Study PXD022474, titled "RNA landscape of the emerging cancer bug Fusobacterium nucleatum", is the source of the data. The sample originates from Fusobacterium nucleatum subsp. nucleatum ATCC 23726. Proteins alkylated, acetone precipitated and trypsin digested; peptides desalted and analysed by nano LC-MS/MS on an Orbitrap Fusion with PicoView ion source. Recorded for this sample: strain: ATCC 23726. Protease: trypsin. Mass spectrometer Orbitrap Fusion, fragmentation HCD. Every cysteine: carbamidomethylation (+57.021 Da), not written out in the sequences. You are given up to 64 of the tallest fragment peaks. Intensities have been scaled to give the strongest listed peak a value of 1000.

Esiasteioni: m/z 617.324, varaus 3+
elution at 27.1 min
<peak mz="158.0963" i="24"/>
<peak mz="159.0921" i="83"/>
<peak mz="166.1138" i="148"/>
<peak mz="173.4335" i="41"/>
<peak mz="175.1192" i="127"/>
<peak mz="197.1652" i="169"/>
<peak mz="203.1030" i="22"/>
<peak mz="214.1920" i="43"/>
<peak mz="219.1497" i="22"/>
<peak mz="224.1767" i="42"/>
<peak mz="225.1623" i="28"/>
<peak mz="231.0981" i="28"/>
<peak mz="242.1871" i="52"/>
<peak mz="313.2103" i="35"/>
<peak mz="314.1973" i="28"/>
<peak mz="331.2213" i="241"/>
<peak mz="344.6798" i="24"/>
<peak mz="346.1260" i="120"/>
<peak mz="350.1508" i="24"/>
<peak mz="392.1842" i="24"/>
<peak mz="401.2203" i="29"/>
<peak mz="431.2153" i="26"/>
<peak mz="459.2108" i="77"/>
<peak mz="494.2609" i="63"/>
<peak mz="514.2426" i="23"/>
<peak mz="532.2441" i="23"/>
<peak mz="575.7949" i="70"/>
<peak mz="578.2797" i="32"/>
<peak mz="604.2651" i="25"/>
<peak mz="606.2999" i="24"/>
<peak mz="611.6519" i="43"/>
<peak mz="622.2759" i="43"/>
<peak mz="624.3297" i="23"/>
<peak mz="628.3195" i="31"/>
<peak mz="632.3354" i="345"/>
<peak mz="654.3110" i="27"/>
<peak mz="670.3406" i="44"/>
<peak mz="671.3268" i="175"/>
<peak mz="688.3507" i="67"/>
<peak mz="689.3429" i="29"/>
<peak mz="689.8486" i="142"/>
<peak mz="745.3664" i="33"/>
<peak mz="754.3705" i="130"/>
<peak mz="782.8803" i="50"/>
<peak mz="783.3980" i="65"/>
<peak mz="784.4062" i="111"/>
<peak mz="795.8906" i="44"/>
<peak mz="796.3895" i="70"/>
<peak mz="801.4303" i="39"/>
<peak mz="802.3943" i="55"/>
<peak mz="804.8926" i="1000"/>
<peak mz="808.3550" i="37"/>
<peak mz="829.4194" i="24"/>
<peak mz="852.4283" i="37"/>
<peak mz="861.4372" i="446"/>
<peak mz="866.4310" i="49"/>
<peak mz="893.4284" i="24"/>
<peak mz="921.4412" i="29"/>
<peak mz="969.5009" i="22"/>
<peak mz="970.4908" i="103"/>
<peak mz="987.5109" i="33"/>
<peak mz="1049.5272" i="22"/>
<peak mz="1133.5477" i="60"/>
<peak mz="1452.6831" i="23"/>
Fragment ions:
175.12	y1
331.22	y2
166.11	y2(2+)
688.35	y6
344.68	y6(2+)
801.43	y7
401.22	y7(2+)
987.51	y8
494.26	y8(2+)
575.79	y9(2+)
632.34	y10(2+)
689.85	y11(2+)
754.37	y12(2+)
804.89	y13(2+)
861.44	y14(2+)
242.19	b2
1049.53	b8
313.21	y2-18
314.20	y2-17
670.34	y6-18
671.33	y6-17
784.41	y7-17
969.50	y8-18
970.49	y8-17
1133.55	y9-17
745.37	y12-18(2+)
795.89	y13-18(2+)
796.39	y13-17(2+)
852.43	y14-18(2+)
224.18	b2-18
225.16	b2-17
829.42	b14-18(2+)
214.19	a2
611.65	prec-17(3+)
203.10	internal-TE-28
231.10	internal-TE
346.13	internal-TED
350.15	internal-YW
392.18	internal-DLY
459.21	internal-ITED
159.09	immonium W
Top hit: KITEDLYWIGANDRR [near certain, 99%]
Molecular formula: C82H128N24O25
Calculated mass: 1848.9482 Da
Share of listed intensity explained: 83%
Bonds covered: 11 of 14
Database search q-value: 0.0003
Taxon: Fusobacterium nucleatum
Order not fixed by the main ion series: G10-D13